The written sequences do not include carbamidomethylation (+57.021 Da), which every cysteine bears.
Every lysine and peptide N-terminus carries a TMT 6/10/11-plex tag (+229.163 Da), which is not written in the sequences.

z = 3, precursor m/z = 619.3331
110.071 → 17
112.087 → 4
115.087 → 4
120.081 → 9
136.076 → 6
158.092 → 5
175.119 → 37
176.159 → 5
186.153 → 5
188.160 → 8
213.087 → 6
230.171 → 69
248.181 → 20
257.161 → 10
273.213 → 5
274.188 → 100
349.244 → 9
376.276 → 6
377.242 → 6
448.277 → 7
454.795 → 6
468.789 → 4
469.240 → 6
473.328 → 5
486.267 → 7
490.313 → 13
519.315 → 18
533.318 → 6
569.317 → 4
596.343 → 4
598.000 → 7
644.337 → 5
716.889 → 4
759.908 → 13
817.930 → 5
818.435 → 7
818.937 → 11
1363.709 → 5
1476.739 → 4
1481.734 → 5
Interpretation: FAMKEM[+15.9949]GTPDVR, very strong
PTMs: oxidation on M6 | Elemental formula: C75[13C]8H136N18[15N]2O23S2 | Calculated monoisotopic mass: 1854.9738 Da | Precursor error: +2.0 ppm | Intensity explained: 63% | Order not shown by the fragments: M3-K4, G7-T8, P9-D10
Interpreted peaks:
- 112.087: R-NH3 immonium
- 120.081: F immonium
- 158.092: y1-NH3
- 175.119: y1
- 213.087: int(PD)
- 230.171: intact tag
- 257.161: y2-NH3
- 274.188: y2
- 349.244: a1
- 377.242: b1
- 448.277: b2
- 468.789: b4++
- 469.240: y4-NH3
- 486.267: y4
- 533.318: b5++
- 598.000: parent-CH4SO+++
- 644.337: y6

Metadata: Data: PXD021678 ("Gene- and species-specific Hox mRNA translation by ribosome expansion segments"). Species: Mus musculus. The sample: strain: C3H/10T1/2; material: cell lysate; extract: 4xS1m aptamer RNA pulldown, RNase A eluate. Cleavage enzyme: trypsin. MS/MS on LTQ Orbitrap Elite, fragmentation by HCD.